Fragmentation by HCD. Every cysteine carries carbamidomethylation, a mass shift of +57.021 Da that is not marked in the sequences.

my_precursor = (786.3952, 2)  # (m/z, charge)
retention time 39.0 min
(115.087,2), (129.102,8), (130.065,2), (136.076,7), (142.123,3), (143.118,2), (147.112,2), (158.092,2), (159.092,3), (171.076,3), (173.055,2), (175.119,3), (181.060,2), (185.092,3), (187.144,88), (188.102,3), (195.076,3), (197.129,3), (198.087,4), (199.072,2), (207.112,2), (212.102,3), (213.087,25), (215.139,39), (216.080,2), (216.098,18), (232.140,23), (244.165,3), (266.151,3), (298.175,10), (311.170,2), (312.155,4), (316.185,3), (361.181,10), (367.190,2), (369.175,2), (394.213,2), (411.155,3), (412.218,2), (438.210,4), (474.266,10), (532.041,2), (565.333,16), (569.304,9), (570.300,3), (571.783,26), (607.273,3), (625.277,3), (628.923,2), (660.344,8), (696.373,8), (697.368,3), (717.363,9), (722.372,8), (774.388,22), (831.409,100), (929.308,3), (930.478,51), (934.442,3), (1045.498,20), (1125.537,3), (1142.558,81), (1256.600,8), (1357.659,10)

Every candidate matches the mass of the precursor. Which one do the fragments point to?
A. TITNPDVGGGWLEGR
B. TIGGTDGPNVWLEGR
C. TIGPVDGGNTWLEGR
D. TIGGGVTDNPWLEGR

TITNPDVGGGWLEGR, choice A.

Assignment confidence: 99%
Ion assignments: 175.119 y1 | 232.140 y2 | 361.181 y3 | 474.266 y4 | 660.344 y5 | 717.363 y6 | 774.388 y7 | 831.409 y8 | 930.478 y9 | 1045.498 y10 | 1142.558 y11 | 571.783 y11²⁺ | 1256.600 y12 | 1357.659 y13 | 215.139 b2 | 316.185 b3 | 158.092 y1-NH3 | 1125.537 y11-NH3 | 197.129 b2-H2O | 298.175 b3-H2O | 412.218 b4-H2O | 625.277 b6-NH3 | 187.144 a2 | 185.092 internal-PD-CO | 188.102 internal-TN-CO | 198.087 internal-TN-H2O | 212.102 internal-NP | 213.087 internal-PD | 216.098 internal-TN | 312.155 internal-PDV | 369.175 internal-PDVG | 159.092 immonium W